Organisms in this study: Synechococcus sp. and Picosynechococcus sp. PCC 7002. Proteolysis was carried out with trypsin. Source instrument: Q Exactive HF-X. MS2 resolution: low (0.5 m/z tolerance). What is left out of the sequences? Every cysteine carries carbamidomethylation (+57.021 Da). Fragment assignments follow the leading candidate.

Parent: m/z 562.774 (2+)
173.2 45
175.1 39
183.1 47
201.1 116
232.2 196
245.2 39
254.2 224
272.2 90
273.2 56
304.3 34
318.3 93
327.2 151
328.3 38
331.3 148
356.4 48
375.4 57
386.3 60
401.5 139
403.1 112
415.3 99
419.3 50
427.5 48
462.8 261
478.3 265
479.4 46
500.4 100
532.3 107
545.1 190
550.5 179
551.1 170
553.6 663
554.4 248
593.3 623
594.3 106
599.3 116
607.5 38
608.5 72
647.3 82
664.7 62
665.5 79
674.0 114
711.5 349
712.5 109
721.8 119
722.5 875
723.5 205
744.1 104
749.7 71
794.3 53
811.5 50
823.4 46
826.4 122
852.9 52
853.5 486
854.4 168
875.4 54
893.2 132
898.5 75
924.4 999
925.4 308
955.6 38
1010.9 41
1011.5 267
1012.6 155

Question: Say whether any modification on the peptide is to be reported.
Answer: Modifications to report: none.

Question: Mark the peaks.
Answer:
m/z 175.1: y1 +R
m/z 232.2: y2 +G
m/z 331.3: y3 +V
m/z 478.3: y4 +F
m/z 593.3: y5 +D
m/z 722.5: y6 +E
m/z 853.5: y7 +M
m/z 427.5: y7++
m/z 924.4: y8 +A
m/z 462.8: y8++
m/z 1011.5: y9 +S
m/z 201.1: b2 +IS
m/z 272.2: b3 +A
m/z 403.1: b4 +M
m/z 532.3: b5 +E
m/z 647.3: b6 +D
m/z 794.3: b7 +F
m/z 183.1: b2-H2O
m/z 254.2: b3-H2O
m/z 875.4: b8-H2O
m/z 173.2: a2
m/z 375.4: a4
m/z 553.6: precursor-H2O++
m/z 479.4: y4 13C
m/z 594.3: y5 13C
m/z 723.5: y6 13C
m/z 854.4: y7 13C
m/z 925.4: y8 13C
m/z 1012.6: y9 13C

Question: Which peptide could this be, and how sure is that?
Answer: ISAMEDFVGR
Certainty: confident, 99%
Other contenders: none close

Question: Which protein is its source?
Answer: TIGR03960 family B12-binding radical SAM protein (L3556_04785, A0ABT6EWV9, Candidatus Synechococcus), residues 492 to 501.